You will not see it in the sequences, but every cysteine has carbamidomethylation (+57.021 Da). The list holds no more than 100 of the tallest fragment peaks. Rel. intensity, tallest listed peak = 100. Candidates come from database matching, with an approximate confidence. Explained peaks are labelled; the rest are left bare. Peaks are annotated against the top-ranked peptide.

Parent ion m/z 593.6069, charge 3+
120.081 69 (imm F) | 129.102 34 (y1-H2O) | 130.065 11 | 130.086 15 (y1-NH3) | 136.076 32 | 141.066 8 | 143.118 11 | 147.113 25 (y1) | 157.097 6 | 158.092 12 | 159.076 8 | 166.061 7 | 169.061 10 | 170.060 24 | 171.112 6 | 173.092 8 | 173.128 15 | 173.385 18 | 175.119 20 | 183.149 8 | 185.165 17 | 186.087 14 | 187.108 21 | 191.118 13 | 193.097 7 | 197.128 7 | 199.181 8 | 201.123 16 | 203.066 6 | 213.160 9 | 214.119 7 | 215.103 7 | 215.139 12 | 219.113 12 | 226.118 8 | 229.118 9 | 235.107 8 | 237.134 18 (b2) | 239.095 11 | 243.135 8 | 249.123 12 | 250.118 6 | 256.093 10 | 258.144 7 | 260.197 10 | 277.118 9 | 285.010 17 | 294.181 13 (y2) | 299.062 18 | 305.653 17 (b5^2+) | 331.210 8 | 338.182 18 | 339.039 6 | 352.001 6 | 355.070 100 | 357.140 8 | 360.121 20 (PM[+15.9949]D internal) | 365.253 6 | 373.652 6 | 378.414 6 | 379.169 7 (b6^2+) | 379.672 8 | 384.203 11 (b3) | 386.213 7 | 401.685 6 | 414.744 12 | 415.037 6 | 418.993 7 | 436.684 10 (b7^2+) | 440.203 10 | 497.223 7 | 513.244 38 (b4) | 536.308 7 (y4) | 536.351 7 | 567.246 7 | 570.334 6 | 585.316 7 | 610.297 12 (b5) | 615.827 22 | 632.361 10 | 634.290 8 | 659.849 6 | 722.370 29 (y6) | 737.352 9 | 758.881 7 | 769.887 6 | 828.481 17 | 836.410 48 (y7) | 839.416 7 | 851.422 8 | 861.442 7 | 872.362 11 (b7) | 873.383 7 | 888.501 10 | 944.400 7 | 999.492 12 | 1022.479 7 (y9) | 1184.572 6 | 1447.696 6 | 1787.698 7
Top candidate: VHFEPM[+15.9949]DANGEELFK
Match probability: 0.99
PTMs: oxidation on M6 | Monoisotopic mass: 1777.7981 Da | Precursor error: +0.4 ppm | Bond coverage: 11 of 14 | Neutral mass: 1777.799 Da | Order taken from the database: V1-H2, G10-E11, E12-L13

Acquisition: Recorded for this sample: organism: human gut microbiota; material: fecal microbes (stool). Proteins were cut into peptides with trypsin. Precursors were fragmented using HCD; instrument: Orbitrap Fusion.